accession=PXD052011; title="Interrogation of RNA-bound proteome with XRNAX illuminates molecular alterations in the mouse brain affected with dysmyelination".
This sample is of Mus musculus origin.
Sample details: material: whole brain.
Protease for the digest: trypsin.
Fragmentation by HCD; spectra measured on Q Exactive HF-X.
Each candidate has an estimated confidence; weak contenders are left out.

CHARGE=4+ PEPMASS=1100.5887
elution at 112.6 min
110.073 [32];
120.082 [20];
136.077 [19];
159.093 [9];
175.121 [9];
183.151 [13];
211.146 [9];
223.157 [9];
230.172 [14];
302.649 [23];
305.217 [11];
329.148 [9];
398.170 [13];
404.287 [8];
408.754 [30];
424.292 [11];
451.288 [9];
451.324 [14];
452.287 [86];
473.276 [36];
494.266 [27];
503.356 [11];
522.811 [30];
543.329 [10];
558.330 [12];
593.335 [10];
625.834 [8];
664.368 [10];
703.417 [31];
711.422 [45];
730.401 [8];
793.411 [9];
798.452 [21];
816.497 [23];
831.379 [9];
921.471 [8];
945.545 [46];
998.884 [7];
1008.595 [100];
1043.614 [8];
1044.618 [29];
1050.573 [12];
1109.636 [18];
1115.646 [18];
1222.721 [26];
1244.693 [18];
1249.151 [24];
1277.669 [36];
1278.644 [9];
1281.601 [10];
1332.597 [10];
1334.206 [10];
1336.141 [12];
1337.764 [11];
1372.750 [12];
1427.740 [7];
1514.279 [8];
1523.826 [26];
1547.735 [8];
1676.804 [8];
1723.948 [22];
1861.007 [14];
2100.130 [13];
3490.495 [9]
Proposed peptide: (+304.21)-FPPGLEVAEQSSGELGPGNEPAAHSLWDLTPLSPAPLASR (90%)
PTMs: a TMTpro tag on the N-terminus
Formula: C191[13C]7H305N49[15N]2O62
Calculated mass: 4398.2457 Da
Precursor error: +18.2 ppm
Matched intensity: 70%
Bonds covered: 23 of 39
Protein: Microtubule-associated protein 1A (Map1a, Q9QYR6)
Protein positions: 2249-2288
Species: Mus musculus
Residues whose order the peaks leave open: P2-G4, S11-E14, P17-E20, P21-A23, S25-L26, P31-L32, P34-A35, P36-S39
Marked peaks: y1 = 175.121, y5 = 543.329, y7 = 711.422, y8 = 798.452, y10 = 1008.595, y11 = 1109.636, y12 = 1222.721, y13 = 1337.764, y14 = 1523.826, y16 = 1723.948, y17 = 1861.007, y20 = 2100.130, y20++ = 1050.573, y24++ = 1249.151, y25++ = 1277.669, y26++ = 1334.206, y30++ = 1514.279, b1 = 452.287, b4 = 703.417, b5 = 816.497, b6 = 945.545, b7 = 1044.618, b8 = 1115.646, b9 = 1244.693, b10 = 1372.750, a1 = 424.292, int(PL-CO) = 183.151, int(PL) = 211.146, int(AEQ) = 329.148, int(PGNE) = 398.170, int(PPGLE) = 494.266, int(PPGLEV) = 593.335, immonium H = 110.073, immonium F = 120.082, immonium W = 159.093, tag ion = 305.217